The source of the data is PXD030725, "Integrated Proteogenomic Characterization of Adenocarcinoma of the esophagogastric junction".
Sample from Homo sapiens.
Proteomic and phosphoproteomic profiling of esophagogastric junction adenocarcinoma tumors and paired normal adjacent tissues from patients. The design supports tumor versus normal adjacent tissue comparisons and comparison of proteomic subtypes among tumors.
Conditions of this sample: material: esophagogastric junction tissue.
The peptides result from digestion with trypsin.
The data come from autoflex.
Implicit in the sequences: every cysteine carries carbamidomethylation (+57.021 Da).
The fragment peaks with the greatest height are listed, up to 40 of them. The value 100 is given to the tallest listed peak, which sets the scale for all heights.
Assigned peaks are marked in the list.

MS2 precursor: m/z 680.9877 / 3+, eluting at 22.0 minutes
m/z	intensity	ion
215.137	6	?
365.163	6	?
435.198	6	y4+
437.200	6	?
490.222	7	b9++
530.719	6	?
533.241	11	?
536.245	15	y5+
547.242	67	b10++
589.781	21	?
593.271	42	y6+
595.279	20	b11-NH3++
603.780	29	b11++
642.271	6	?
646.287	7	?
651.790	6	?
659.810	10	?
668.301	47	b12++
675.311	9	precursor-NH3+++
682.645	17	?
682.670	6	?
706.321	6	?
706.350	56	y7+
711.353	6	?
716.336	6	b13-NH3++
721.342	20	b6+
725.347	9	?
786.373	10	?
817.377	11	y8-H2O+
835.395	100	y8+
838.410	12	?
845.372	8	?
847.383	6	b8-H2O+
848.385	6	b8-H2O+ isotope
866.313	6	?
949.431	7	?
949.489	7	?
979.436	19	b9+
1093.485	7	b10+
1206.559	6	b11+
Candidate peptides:
1. (+26.02)-TGVHHYSGNNIELGTACGK - 25%
Precursor neutral mass: 2039.941 Da